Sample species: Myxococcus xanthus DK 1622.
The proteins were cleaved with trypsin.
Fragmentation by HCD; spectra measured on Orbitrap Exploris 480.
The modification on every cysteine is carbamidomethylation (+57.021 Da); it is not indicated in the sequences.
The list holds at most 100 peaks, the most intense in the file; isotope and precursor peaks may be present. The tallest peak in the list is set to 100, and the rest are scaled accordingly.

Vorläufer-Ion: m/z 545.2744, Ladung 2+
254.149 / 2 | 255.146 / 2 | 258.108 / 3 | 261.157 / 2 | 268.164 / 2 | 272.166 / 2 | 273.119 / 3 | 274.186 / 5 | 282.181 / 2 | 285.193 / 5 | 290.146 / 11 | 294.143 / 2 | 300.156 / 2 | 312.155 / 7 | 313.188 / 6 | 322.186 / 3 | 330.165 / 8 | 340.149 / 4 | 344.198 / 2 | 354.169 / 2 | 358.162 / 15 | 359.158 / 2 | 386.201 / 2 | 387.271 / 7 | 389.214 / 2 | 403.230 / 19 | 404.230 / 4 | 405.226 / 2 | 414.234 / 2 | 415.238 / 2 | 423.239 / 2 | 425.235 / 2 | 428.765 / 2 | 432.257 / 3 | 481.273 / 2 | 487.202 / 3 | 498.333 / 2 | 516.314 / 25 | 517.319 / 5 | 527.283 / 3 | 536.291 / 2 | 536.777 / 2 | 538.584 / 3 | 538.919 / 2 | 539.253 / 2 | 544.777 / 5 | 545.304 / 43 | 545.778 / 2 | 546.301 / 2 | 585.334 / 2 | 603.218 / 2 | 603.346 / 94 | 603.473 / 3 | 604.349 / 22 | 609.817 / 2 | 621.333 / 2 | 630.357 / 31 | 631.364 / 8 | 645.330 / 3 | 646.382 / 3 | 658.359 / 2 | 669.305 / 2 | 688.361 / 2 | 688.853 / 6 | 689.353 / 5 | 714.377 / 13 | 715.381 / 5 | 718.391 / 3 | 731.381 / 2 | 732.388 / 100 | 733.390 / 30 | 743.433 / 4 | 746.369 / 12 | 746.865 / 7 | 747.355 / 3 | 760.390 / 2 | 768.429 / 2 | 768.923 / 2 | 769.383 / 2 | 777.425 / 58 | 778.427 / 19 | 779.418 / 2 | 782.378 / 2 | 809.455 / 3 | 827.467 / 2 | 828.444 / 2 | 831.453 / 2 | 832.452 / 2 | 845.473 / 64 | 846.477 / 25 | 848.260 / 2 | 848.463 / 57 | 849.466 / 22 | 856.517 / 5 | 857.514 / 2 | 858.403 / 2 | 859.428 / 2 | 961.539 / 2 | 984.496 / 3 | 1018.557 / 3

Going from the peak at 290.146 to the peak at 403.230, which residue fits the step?
gap=113.084; residue=leucine or isoleucine (L/I); residue mass=113.084

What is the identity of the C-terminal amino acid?
Residue: arginine (R).

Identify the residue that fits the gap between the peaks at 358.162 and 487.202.
Difference 129.040, in line with glutamate (E) (residue mass 129.043).

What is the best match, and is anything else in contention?
DELESLLDR
Confidence in the match: 0.99

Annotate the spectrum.
290.15 is y2 +DR; 403.23 is y3 +L; 516.31 is y4 +L; 603.35 is y5 +S; 732.39 is y6 +E; 845.47 is y7 +L; 423.24 is y7(2+); 358.16 is b3 +DEL; 487.20 is b4 +E; 273.12 is y2-NH3; 386.20 is y3-NH3; 585.33 is y5-H2O; 714.38 is y6-H2O; 827.47 is y7-H2O; 828.44 is y7-NH3; 414.23 is y7-H2O(2+); 340.15 is b3-H2O; 669.31 is b6-H2O; 330.17 is a3; 404.23 is y3 isotope; 517.32 is y4 isotope; 604.35 is y5 isotope; 715.38 is y6-H2O isotope; 733.39 is y6 isotope; 846.48 is y7 isotope
Another precursor seems to contribute: AGLAFNELVR (2+), giving 274.19 is y2; 313.19 is b4; 387.27 is y3; 630.36 is y5; 777.43 is y6; 848.46 is y7